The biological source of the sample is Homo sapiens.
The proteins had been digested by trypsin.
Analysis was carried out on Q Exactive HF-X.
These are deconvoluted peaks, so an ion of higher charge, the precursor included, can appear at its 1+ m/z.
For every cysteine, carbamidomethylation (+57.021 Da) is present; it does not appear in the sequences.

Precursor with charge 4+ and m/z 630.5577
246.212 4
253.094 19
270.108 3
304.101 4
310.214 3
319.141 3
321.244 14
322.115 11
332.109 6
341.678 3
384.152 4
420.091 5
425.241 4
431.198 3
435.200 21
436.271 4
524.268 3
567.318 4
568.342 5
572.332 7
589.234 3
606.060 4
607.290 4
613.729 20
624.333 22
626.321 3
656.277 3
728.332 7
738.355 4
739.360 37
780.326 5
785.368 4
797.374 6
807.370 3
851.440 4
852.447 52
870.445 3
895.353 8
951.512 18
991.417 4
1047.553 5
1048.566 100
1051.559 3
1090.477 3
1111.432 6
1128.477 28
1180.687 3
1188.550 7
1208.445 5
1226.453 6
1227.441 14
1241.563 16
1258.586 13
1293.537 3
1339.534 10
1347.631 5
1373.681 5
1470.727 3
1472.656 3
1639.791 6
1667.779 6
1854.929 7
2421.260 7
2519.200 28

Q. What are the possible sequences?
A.
  HDS[Phospho]IK[Label:2H(4)]DDSEDLK[Label:2H(4)]PVIDGMDGIK[Label:2H(4)] | 99%

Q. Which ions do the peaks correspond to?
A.
246.212 → y2-H2O
253.094 → b2
310.214 → int PVI
321.244 → y3
322.115 → b3-H3PO4
332.109 → int DSE
341.678 → b6-H3PO4^2
420.091 → b3
425.241 → int PVID
435.200 → b4-H3PO4
436.271 → y4
606.060 → precursor-H3PO4^4
613.729 → b10^2
624.333 → y6
739.360 → y7
780.326 → b6
797.374 → b7-H3PO4
852.447 → y8
895.353 → b7
951.512 → y9
1048.566 → y10
1111.432 → b9
1128.477 → b10-H3PO4
1180.687 → y11
1208.445 → b10-H2O
1226.453 → b10
1241.563 → b11-H3PO4
1339.534 → b11
1373.681 → b12-H3PO4
1470.727 → b13-H3PO4
1639.791 → a14
1667.779 → b14
1854.929 → y17

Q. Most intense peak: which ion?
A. What appears at m/z 1048.566 is y10, namely the last 10 residues (PVIDGMDGIK), charge 1+.

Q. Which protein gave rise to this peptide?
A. Protein kinase C zeta type (PRKCZ, Q05513), residues 221 to 242.

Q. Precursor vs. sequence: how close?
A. theoretical_mz=630.5586; error=-1.4 ppm.